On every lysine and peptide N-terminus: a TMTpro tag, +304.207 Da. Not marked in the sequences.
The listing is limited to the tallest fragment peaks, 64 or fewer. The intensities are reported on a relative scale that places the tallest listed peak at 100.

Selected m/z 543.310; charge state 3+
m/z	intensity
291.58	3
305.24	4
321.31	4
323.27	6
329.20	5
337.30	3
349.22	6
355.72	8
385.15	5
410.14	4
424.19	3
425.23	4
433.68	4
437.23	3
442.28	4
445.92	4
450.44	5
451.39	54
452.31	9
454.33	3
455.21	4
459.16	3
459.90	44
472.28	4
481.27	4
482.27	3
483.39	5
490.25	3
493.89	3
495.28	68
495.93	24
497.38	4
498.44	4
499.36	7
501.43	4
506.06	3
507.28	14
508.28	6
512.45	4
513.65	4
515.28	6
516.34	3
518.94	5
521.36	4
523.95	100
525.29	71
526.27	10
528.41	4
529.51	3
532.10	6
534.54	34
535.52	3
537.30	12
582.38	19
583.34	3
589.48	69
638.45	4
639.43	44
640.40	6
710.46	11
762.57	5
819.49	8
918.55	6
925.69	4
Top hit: GWDVGVAGMK
How sure: firm, 99%
PTMs: only the fixed ones; Molecular formula: C61[13C]14H120N14[15N]4O19S; Calculated monoisotopic mass: 1626.9049 Da; Cleavages seen: 6 of 9; Protein match: 39 kDa FK506-binding nuclear protein (Fkbp39, P54397); Residues: 308-317
Assignments: [(355.72, "y4^2"), (451.39, "y1"), (452.31, "y1+i"), (459.90, "b6^2"), (483.39, "y7^2"), (495.28, "b7^2"), (523.95, "b8^2"), (537.30, "precursor-H2O^3"), (582.38, "y2"), (583.34, "y2+i"), (589.48, "b9^2"), (639.43, "y3"), (640.40, "y3+i"), (710.46, "y4"), (819.49, "b5"), (918.55, "b6")]

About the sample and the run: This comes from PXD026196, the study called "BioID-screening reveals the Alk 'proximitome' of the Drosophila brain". The sample was obtained from Drosophila melanogaster. Streptavidin pull-down of biotinylated proteins from larval brains, on-bead LysC/trypsin digestion, TMTpro labelling, high-pH reversed-phase fractionation; nanoLC C18 on Orbitrap Fusion Lumos, data-dependent SPS-MS3 reporter quantitation. Sample details: material: larval brain; extract: streptavidin pull-down of biotinylated proteins. Digestion protease: trypsin. MS2 spectra: CID, acquired on Orbitrap Fusion Lumos. Fragment masses are of low resolution, good to about 0.5 m/z.